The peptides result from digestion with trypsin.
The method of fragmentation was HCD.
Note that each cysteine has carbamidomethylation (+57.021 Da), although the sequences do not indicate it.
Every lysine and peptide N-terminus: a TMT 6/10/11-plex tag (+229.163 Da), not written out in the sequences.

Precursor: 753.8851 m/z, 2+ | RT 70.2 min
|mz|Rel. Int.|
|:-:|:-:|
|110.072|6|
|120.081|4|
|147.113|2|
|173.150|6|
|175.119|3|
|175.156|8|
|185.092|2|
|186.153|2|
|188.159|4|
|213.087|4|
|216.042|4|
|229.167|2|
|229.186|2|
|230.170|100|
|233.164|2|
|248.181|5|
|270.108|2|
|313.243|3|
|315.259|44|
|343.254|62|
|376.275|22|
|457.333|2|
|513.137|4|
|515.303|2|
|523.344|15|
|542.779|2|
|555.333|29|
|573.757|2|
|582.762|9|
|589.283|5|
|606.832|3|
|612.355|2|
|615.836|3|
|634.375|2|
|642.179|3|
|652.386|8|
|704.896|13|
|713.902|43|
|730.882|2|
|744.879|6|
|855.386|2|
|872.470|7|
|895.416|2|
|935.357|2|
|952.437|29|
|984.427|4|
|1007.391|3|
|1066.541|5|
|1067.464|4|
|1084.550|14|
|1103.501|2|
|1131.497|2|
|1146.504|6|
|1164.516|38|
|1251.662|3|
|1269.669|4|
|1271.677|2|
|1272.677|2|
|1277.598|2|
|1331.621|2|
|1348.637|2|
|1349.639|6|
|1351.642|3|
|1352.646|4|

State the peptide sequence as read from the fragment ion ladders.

For precursor m/z 753.8851 and charge 2+: neutral mass 1505.756 Da.

y series, C-terminal end first, starting from the mass of water plus a proton (19.018):
y1 376.275: +357.257 = K(+229.16)
y2 523.344: +147.069 = F
y3 652.386: +129.042 = E
y4 895.416: +243.030 = Y(+79.97)
y5 952.437: +57.021 = G
y6 1067.464: +115.027 = D
y7 1164.516: +97.052 = P
The last y ion falls 342.25 short of MH+, which corresponds to L/I with the terminal +229.16

Start at 1.007 (a proton) and follow the b series from the N-terminus:
b1 343.254: +342.247 = L/I with the terminal +229.16
b3 555.333: +212.079 = a gap that could be D + P
b4 612.355: +57.022 = G
b5 855.386: +243.031 = Y(+79.97)
b6 984.427: +129.041 = E
b7 1131.497: +147.070 = F
Subtracting water and the last b ion from MH+: 357.26 = K(+229.16)

matched_peptide = LPDGY[+79.9663]EFK; calculated_mass = 1505.757 Da. The ladders do not distinguish L from I.

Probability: 0.99
Fragment ions: imm. F 120.081, PD-CO internal 185.092, PD internal 213.087, imm. Y(ph) 216.042, tag ion 230.170, PDG internal 270.108, a1 315.259, b1 343.254, y1 376.275, PDGY[+79.9663] internal 513.137, y2 523.344, b3 555.333, y7-H2O^2+ 573.757, y7^2+ 582.762, b4 612.355, y3-H2O 634.375, PDGY[+79.9663]E internal 642.179, y3 652.386, p-H3PO4^2+ 704.896, p-H2O^2+ 744.879, b5 855.386, y4 895.416, y5 952.437, b6 984.427, y6 1067.464, a7 1103.501, b7 1131.497, y7-H2O 1146.504, y7 1164.516